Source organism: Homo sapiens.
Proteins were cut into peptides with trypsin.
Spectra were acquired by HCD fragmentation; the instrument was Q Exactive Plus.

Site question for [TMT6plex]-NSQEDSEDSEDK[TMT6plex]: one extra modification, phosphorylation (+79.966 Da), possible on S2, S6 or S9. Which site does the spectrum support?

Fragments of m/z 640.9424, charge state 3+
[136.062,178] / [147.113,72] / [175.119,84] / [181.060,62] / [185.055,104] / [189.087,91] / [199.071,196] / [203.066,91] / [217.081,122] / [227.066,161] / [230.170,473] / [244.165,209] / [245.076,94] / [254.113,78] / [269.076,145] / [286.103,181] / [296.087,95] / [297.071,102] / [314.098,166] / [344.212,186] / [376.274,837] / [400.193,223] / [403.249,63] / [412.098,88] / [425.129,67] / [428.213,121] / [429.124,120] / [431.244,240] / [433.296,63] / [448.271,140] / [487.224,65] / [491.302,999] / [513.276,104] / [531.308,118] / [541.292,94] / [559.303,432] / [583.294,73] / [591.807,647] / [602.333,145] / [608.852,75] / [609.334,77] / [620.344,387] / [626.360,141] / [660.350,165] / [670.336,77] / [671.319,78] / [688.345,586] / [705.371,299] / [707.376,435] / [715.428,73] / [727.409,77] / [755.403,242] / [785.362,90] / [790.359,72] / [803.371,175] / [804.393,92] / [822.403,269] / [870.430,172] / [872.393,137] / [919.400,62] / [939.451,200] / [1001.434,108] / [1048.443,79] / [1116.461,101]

The location is S6: [TMT6plex]-NSQEDS[Phospho]EDSEDK[TMT6plex]. For y4 at 707.376 and y5 at 822.403, S6 gives a match and placement on S9 gives none. The site that agrees with b2 at 431.244, b3 at 559.303 and b4 at 688.345 is S6 and not S2.

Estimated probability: 99%
What each peak is: {"y1": 376.27, "y2": 491.30, "y3": 620.34, "y4": 707.38, "y5": 822.40, "b1": 344.21, "b2": 431.24, "b3": 559.30, "b4": 688.35, "b5": 803.37, "y3-H2O": 602.33, "y5-H2O": 804.39, "b3-H2O": 541.29, "b4-H2O": 670.34, "b4-NH3": 671.32, "b5-H2O": 785.36, "b6-H3PO4": 872.39, "b7-H3PO4": 1001.43, "b8-H3PO4": 1116.46, "a2": 403.25, "a3": 531.31, "a4": 660.35, "internal DS-H2O": 185.06, "internal SE-CO": 189.09, "internal SE-H2O": 199.07, "internal DS": 203.07, "internal SE": 217.08, "internal ED-H2O": 227.07, "internal ED": 245.08, "tag ion": 230.17}